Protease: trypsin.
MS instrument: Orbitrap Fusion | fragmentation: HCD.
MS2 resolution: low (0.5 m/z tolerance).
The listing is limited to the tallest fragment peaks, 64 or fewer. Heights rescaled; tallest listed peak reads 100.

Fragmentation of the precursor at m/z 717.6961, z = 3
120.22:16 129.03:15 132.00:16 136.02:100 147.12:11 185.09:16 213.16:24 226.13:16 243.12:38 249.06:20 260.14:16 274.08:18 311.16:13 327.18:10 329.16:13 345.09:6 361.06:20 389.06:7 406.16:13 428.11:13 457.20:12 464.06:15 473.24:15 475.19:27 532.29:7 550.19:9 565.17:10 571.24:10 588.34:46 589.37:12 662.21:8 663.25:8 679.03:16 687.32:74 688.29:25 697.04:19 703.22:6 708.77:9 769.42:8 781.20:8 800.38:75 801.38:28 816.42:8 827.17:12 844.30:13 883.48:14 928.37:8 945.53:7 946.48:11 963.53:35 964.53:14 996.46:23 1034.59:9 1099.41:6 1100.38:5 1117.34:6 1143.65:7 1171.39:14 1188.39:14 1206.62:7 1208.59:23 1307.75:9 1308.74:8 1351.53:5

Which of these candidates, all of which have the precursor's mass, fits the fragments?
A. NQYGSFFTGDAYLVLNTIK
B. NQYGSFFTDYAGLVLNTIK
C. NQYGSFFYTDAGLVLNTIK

A. In terms of matched b and y ions, the counts are 20 for A, 18 for B and 16 for C.

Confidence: 0.99
Peak labels: immonium Y 136.02; y7 800.38; y6 687.32; y5 588.34; b2 243.12; y8 963.53; y4 475.19; y6 isotope 688.29; y3 361.06; b6 697.04; y2 260.14; immonium F 120.22; y1-H2O 129.03; y8 isotope 964.53; b11 1188.39; b7 844.30; b3 406.16; y4-H2O 457.20; b7-NH3 827.17; y5 isotope 589.37; y1 147.12; y5-NH3 571.24; y12 1307.75; b5 550.19; y9 1034.59; b8-NH3 928.37; y12 isotope 1308.74; b3-NH3 389.06; y11 1206.62; b5-H2O 532.29; b10 1117.34; b10-H2O 1099.41; b12 1351.53